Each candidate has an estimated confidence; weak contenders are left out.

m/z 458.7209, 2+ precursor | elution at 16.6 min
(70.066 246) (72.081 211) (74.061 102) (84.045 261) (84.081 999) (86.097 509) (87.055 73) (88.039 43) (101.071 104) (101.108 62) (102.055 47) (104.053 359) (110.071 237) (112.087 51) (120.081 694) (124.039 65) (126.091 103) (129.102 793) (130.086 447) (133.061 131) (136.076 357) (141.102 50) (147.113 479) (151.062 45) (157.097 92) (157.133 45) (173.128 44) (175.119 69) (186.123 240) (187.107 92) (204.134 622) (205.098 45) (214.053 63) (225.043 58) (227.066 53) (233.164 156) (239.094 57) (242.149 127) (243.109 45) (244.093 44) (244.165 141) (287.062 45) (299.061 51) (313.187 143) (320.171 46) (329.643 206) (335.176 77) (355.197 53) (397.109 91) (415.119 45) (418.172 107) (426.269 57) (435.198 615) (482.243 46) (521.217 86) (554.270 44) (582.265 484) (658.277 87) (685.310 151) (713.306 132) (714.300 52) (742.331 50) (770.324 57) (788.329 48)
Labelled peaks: {"147.113": "y1", "204.134": "y2", "335.176": "y3", "482.243": "y4", "320.171": "b2", "435.198": "b3", "582.265": "b4", "713.306": "b5", "770.324": "b6", "129.102": "y1-H2O", "130.086": "y1-NH3", "186.123": "y2-H2O", "187.107": "y2-NH3", "418.172": "b3-NH3", "554.270": "a4", "685.310": "a5", "742.331": "a6", "84.081": "immonium K-NH3", "88.039": "immonium D", "101.108": "immonium K", "104.053": "immonium M", "112.087": "immonium R-NH3", "120.081": "immonium F", "136.076": "immonium Y"}
Peptide call: RYDFMGK
Chance of being right: 0.99
Formula: C41H61N11O11S
Monoisotopic mass: 915.4273 Da
Precursor error: -0.0 ppm
Explained intensity: 63%
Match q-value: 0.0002
From protein: Hemolectin (Hml, Q9U5D0)
Position in protein: 866-872

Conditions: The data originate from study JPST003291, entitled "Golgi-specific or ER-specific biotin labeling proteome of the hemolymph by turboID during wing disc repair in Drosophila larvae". The sample was sourced from Drosophila melanogaster. Experimental condition: material: larval hemolymph; genotype: fat body Mgat2-V5-TurboID (Golgi-targeted); treatment: wing disc ablation. Protease: trypsin. Fragment spectra were generated by HCD and measured on Q Exactive.